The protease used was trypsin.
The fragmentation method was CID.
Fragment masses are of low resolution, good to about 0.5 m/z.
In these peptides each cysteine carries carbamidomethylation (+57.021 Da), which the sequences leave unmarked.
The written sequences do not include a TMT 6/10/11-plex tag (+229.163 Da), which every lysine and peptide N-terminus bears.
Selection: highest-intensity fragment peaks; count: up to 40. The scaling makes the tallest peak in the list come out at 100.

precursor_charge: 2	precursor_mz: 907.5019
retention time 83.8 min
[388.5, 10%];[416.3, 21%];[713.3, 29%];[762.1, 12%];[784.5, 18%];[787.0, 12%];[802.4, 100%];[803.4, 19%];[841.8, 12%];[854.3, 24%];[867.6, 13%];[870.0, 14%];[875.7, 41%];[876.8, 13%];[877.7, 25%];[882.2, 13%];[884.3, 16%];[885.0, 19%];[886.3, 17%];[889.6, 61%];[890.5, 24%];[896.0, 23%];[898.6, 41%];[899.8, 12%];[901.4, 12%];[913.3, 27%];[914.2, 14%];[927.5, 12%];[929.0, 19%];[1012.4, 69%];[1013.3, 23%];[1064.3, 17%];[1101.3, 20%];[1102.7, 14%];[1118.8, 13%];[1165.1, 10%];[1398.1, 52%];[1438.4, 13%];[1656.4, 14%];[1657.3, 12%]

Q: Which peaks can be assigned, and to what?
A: 802.4 y5 | 901.4 y6 | 416.3 b2 | 713.3 b5 | 913.3 b7 | 1012.4 b8 | 784.5 b6 or y5-H2O | 898.6 precursor-H2O++ | 803.4 y5 M+1 | 914.2 b7 M+1 | 1013.3 b8 M+1

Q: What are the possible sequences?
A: GEPAEAEVPSEIK (0.99)

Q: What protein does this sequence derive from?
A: FK506-binding protein 15 (Fkbp15, Q6P9Q6, Mus musculus), residues 1003 to 1015.